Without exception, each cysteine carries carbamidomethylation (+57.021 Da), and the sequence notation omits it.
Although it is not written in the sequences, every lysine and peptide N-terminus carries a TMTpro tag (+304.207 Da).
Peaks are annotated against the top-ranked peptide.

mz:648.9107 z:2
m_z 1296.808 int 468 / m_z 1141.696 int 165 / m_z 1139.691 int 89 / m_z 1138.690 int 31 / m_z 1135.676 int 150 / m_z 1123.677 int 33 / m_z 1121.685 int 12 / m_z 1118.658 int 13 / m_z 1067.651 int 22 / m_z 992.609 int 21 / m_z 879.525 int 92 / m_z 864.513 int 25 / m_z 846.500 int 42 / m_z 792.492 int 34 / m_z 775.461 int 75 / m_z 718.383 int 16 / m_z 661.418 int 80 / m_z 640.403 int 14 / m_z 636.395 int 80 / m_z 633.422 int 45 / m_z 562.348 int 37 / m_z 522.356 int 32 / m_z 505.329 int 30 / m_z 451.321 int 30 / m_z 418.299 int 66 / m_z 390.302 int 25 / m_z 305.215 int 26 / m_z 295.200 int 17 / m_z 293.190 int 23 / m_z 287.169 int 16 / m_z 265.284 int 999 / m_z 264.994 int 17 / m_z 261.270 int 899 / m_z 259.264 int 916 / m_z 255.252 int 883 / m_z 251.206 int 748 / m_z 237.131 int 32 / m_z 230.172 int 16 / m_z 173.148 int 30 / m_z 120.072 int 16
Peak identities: whole tag (305.215) | a1 (390.302) | b1 (418.299) | y1 (451.321) | b2 (505.329) | y2 (522.356) | b3 (562.348) | a4 (633.422) | y3 (636.395) | prec-NH3++ (640.403) | b4 (661.418) | b5 (775.461) | y5 (792.492) | b6 (846.500) | y6 (879.525) | prec (1296.808)
Match: ISGVNAK [90%]
Modified residues: only the fixed ones; Chemical formula: C45[13C]14H103N11[15N]4O16; Monoisotopic mass: 1295.8058 Da; Explained intensity: 18%; Bond coverage: 6 of 6; Neutral mass: 1295.807 Da; Order taken from the database: none

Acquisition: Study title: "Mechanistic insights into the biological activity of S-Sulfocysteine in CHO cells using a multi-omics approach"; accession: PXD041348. Sampled organism(s): Cricetulus griseus. Enzyme used for proteolysis: trypsin. MS/MS acquired on timsTOF Pro.